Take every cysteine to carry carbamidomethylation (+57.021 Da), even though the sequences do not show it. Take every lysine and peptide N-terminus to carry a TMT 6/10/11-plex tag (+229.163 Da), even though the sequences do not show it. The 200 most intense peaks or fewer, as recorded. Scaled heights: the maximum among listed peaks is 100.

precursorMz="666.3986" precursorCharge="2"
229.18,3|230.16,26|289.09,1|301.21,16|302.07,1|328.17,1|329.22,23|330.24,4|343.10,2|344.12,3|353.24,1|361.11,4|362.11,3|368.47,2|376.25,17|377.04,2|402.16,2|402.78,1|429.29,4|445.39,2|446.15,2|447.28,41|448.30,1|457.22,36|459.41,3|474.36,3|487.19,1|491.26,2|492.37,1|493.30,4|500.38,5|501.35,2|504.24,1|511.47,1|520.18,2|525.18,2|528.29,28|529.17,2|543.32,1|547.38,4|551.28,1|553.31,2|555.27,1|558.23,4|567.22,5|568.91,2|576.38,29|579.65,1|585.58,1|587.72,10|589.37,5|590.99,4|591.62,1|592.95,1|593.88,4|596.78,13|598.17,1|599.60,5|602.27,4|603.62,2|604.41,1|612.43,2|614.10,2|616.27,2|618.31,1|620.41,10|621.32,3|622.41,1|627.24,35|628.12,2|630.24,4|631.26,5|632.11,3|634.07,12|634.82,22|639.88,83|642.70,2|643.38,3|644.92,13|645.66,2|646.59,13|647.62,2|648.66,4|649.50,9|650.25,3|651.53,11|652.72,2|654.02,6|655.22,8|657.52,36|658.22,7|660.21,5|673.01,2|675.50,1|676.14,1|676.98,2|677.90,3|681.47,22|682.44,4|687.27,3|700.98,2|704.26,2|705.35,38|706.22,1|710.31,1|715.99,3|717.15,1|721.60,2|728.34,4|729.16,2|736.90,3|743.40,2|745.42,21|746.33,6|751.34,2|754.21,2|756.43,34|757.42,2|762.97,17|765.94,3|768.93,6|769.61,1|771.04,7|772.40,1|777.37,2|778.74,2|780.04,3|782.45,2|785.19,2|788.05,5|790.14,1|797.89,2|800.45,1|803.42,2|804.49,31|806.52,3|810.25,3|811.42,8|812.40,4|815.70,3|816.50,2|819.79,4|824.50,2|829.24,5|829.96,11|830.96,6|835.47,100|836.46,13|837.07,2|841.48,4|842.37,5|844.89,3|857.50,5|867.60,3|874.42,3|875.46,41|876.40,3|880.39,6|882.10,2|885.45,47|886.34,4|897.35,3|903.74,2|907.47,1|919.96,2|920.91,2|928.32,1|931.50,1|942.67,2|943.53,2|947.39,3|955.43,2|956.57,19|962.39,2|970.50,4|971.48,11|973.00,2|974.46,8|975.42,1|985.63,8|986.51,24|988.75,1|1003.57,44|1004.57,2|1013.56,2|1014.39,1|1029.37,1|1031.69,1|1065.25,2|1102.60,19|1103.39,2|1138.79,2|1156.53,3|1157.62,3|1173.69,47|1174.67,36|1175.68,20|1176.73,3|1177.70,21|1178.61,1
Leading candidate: VQAVEEAK
Estimated confidence: 0.99
Modifications: only the fixed ones
Chemical formula: C53[13C]8H104N12[15N]2O18
Monoisotopic mass: 1330.7862 Da
Precursor error: -2.7 ppm
Matched intensity: 37%
Backbone bonds with an ion: 7 of 7
Order taken from the database: none
Assignments:
885.45: b6
1003.57: y7
447.28: y2
875.46: y6
705.35: y4
657.52: precursor-H2O++
457.22: b2
627.24: b4
756.43: b5
804.49: y5
576.38: y3
528.29: b3
986.51: y7-NH3
329.22: b1
956.57: b7
376.25: y1
301.21: a1
500.38: a3
886.34: b6 iso1
876.40: y6 iso1
529.17: b3 iso1
1004.57: y7 iso1
757.42: b5 iso1
628.12: b4 iso1
706.22: y4 iso1
448.30: y2 iso1

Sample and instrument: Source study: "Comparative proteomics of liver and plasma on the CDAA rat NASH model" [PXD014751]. The sample is from Rattus norvegicus. Sample conditions: strain: Han Wistar (RjHan:WI); time: 12 weeks on diet; diet: CDAA and CSAA animals mixed in one TMT plex. Cleavage enzyme: trypsin. Data were collected with CID fragmentation on Orbitrap Fusion Lumos. Fragment tolerance: 0.5 m/z.